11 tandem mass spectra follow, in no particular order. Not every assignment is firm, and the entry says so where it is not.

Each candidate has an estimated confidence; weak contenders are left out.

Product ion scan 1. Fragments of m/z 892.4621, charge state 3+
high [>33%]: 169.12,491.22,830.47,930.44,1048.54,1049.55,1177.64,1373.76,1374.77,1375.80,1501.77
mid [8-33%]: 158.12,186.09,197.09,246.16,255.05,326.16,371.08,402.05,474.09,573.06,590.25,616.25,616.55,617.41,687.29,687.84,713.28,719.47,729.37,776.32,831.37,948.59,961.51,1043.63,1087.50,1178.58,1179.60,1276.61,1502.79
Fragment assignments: 1373.76 y12 | 1177.64 y10 | 1048.54 y9 | 830.47 y7 | 930.44 b10-H2O | 491.22 b5 | 1501.77 y14 | 1049.55 y9 13C | 590.25 b6 | 1178.58 y10 13C | 158.12 a2 | 186.09 b2 | 687.84 y12(2+) | 255.05 b3-H2O | 961.51 y8 | 729.37 y6 | 1502.79 y14 13C | 776.32 b8 | 1043.63 y20(2+) | 831.37 y7 13C | 616.55 b13(2+) | 246.16 y2 | 1087.50 b22(2+) | 719.47 b7 | 1276.61 y11
Matches:
- [Carbamidomethyl]-GASFAVEGATLLGAPVESMTLNQQVK - 65%
- something unlisted - 35%

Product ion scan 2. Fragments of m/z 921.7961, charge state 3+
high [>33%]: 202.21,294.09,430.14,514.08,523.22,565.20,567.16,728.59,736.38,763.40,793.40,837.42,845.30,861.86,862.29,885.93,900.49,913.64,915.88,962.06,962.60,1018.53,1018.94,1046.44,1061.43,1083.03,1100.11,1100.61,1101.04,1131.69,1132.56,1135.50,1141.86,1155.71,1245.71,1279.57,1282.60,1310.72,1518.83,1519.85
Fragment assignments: 1132.56 y10 | 1135.50 y20(2+) | 1018.94 y18(2+) | 1100.11 y19(2+) | 862.29 y15(2+) | 565.20 b5 | 1245.71 y11 | 915.88 precursor-H2O(3+) | 962.06 y17(2+) | 837.42 y7 | 793.40 y14(2+) | 1518.83 b13 | 736.38 y13(2+) | 202.21 b2
Matches:
- [Carbamidomethyl]-SGYEAYLVTHNLLISHAEAVEAYR - 35%
- SGYE[Carbamidomethyl]AYLVTHNLLISHAEAVEAYR - 30%
- something unlisted - 35%
Same sequence; the site is what is uncertain.

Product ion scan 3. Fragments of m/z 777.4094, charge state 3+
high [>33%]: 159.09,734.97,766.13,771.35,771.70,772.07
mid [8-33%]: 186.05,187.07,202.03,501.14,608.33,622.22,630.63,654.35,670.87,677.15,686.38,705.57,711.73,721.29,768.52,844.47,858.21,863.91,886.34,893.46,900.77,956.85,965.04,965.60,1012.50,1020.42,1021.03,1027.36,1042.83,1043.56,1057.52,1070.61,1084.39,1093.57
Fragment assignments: nothing assigned
Matches: unidentified

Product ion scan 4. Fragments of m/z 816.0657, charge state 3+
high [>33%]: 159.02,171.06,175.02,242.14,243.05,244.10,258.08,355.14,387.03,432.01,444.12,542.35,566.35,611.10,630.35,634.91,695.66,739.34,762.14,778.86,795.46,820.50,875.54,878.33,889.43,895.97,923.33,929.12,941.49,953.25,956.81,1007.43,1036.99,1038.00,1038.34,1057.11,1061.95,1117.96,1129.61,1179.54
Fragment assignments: 242.14 b3 | 171.06 b2 | 355.14 b4 | 956.81 b17(2+) | 1057.11 b19(2+) | 889.43 y8 | 778.86 b14(2+) | 611.10 y16(3+)
Matches:
- IGALMEEKAEIENQIKDAEGEQ with an M+1 precursor - 90%

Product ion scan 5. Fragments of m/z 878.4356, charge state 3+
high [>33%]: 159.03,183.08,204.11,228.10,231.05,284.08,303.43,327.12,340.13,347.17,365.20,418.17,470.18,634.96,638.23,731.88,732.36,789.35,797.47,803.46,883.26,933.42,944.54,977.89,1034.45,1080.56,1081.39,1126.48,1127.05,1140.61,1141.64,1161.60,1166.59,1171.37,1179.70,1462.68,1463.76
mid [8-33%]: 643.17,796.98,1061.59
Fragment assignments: 1462.68 y13 | 347.17 b3-H2O | 1080.56 y10 | 284.08 b4(2+) | 732.36 y13(2+) | 204.11 y2 | 1179.70 y11 | 933.42 y9 | 634.96 b10(2+) | 1463.76 y13 13C | 228.10 b2 | 159.03 W immonium | 365.20 b3 | 638.23 y6 | 977.89 y17(2+) | 183.08 b3(2+) | 418.17 y4 | 1034.45 y18(2+) | 1081.39 y10 13C
Matches:
- VKHW[Oxidation]ITFNEPWVFSHAGYDVGK - 70%
- something unlisted - 30%

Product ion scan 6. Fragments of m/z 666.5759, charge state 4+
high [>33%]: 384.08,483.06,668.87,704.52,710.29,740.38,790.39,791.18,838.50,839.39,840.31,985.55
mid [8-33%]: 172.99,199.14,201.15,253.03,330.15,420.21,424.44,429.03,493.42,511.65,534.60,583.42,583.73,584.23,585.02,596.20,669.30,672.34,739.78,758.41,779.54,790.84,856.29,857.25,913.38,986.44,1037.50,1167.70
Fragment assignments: 838.50 b7 | 790.39 y14(2+) | 985.55 b8 | 384.08 b3 | 704.52 y12(2+) | 668.87 y11(2+) | 483.06 b4 | 839.39 b7 13C | 596.20 b5 | 986.44 b8 13C | 739.78 y13(2+) | 253.03 b2 | 583.73 y9(2+) | 913.38 y16(2+) | 493.42 b8(2+)
Matches:
- DHMVLLEFVTAAGITH[Carbamidomethyl]GM[Oxidation]DELYK - 40%
- DHMVLLEFVTAAGITHGM[Oxidation]D[Carbamidomethyl]ELYK - 10%
- DHMVLLEFVTAAGITHGM[Oxidation]DE[Carbamidomethyl]LYK - 10%
- DHMVLLEFVTAAGITHGM[Oxidation]DELYK[Carbamidomethyl] - 10%
- something unlisted - 30%
Same sequence; the site is what is uncertain.

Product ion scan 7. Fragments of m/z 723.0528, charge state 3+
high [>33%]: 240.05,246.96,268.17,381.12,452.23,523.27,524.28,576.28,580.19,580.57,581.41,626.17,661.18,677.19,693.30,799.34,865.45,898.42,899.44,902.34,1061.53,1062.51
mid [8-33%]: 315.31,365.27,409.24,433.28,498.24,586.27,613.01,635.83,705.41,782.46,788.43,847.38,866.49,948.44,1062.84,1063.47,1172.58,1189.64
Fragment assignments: 268.17 b2 | 580.19 b6 | 381.12 b3 | 1061.53 y8 | 524.28 y4 | 898.42 y7 | 799.34 y6 | 523.27 b5 | 452.23 b4 | 1062.51 y8 13C | 240.05 a2 | 899.44 y7 13C | 865.45 b9 | 693.30 b7 | 409.24 y3 | 1172.58 y9-NH3 | 586.27 y9-H2O(2+) | 1189.64 y9 | 433.28 b9(2+) | 635.83 b12(2+)
Matches:
- [Delta:H(2)C(2)]-IQLAAGIDGIQYVQFDYVK - 90%

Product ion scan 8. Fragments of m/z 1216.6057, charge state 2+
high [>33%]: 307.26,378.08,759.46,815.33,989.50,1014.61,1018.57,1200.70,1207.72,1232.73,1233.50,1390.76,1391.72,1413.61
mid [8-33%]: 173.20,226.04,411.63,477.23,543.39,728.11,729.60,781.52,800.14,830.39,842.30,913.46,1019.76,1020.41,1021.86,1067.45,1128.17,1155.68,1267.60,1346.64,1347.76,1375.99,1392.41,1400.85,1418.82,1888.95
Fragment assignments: 1014.61 b10 | 378.08 y3 | 1207.72 precursor-H2O(2+) | 815.33 y7 | 1232.73 y12 | 1200.70 b12 | 759.46 b7 | 307.26 y2 | 989.50 y9 | 477.23 y4 | 1347.76 y13 | 1067.45 b11-H2O | 173.20 b2 | 1418.82 y14 | 543.39 b5 | 830.39 b8
Matches:
- TAIKETDAAIAN[Deamidated]GADSSPQLVAC[Carbamidomethyl]K - 98%

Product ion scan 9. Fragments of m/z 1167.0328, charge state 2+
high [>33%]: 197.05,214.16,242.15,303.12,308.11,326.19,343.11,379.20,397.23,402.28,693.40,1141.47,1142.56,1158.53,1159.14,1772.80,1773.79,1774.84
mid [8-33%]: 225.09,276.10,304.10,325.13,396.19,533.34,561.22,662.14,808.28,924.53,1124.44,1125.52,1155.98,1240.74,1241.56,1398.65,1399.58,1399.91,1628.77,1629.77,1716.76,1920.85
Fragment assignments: 303.12 y3 | 397.23 b4-NH3 | 1141.47 y10 | 693.40 y7 | 402.28 y4 | 326.19 b3-NH3 | 242.15 b2 | 1142.56 y10 13C | 343.11 b3 | 214.16 a2 | 1772.80 y17 | 396.19 b4-H2O | 1240.74 y11 | 808.28 y8 | 1398.65 y13 | 1399.58 y13 13C | 1124.44 y10-NH3 | 325.13 b3-H2O | 1241.56 y11 13C | 533.34 a5 | 225.09 b2-NH3 | 1628.77 y15 | 1125.52 y10-NH3 13C | 561.22 b5
Matches:
- QLTAFGSDDGTVW[Dioxidation]DDGAYVGVK - 85%
- something unlisted - 15%

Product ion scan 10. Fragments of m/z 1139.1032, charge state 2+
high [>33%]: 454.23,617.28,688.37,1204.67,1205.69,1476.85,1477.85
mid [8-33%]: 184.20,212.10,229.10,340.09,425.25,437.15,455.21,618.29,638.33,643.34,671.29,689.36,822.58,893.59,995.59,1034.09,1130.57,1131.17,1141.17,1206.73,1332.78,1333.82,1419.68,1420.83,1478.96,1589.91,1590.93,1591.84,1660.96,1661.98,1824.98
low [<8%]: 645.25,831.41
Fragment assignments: 1204.67 y11 | 617.28 b5 | 1476.85 y14 | 688.37 b6 | 454.23 b4 | 340.09 b3 | 1589.91 y15 | 618.29 b5 13C | 689.36 b6 13C | 1332.78 y12 | 212.10 b2 | 1660.96 y16 | 1333.82 y12 13C | 184.20 a2 | 822.58 y7 | 893.59 y8 | 671.29 b6-NH3 | 1824.98 a18 | 437.15 b4-NH3 | 425.25 y3 | 638.33 y5 | 1419.68 y13 | 455.21 b4 13C | 831.41 y16(2+)
Matches:
- [Delta:H(2)C(2)]-NAQNYAIGSKPLTAALNVYSR - 85%
- something unlisted - 15%

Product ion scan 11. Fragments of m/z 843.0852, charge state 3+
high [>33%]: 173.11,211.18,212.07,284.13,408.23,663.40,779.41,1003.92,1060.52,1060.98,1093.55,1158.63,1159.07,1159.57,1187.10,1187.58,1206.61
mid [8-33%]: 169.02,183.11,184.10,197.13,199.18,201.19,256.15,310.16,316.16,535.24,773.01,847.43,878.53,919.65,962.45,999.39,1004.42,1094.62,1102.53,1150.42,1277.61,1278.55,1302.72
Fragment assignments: 212.07 b2 | 1158.63 y20(2+) | 1093.55 y9 | 1187.58 y21(2+) | 1003.92 y17(2+) | 663.40 y5 | 1060.52 y18(2+) | 1206.61 y10 | 408.23 b4 | 779.41 b7 | 962.45 y8 | 184.10 a2 | 1094.62 y9 13C | 847.43 y7 | 1277.61 y11 | 878.53 b8 | 535.24 y4 | 773.01 y20(3+) | 1278.55 y11 13C
Matches:
- [Carbamidomethyl]-PGPVIEEVNEEALMDAIKEQMK - 45%
- something unlisted - 55%

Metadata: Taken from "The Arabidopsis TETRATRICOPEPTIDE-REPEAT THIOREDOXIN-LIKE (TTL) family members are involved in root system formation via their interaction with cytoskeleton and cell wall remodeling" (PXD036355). Species sampled: Arabidopsis thaliana. Digestion protease: trypsin. Acquisition instrument: Orbitrap Fusion. Fragments were measured at unit resolution, so match them within 0.5 m/z.